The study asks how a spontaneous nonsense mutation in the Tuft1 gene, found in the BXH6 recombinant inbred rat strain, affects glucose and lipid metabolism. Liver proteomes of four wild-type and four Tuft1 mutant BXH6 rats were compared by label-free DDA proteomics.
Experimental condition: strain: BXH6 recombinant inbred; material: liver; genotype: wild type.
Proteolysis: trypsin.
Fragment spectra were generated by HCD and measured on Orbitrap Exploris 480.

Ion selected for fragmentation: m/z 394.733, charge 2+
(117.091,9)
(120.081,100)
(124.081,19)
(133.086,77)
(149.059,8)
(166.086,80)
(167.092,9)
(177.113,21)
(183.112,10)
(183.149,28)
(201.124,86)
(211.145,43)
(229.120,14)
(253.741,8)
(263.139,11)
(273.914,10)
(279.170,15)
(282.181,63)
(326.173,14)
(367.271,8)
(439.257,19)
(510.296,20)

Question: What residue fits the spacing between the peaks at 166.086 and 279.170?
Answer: Observed difference: 113.084. Matching residue: leucine or isoleucine (L/I). Residue mass: 113.084.

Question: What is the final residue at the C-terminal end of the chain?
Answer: Phenylalanine, written F.

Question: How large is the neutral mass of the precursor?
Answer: From (m/z − 1.00728) × 2 we get 787.451 Da.

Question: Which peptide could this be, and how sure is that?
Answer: DLPLALF, 0.99

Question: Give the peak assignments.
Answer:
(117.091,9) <?>
(120.081,100) <immonium F>
(124.081,19) <?>
(133.086,77) <?>
(149.059,8) <?>
(166.086,80) <y1>
(167.092,9) <?>
(177.113,21) <?>
(183.112,10) <?>
(183.149,28) <internal LP-28>
(201.124,86) <a2>
(211.145,43) <internal LP>
(229.120,14) <b2>
(253.741,8) <?>
(263.139,11) <?>
(273.914,10) <?>
(279.170,15) <y2>
(282.181,63) <internal PLA>
(326.173,14) <b3>
(367.271,8) <?>
(439.257,19) <b4>
(510.296,20) <b5>

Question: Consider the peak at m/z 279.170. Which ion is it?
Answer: The ion at m/z 279.170 is y2, corresponding to the last 2 residues (LF), charge 1+.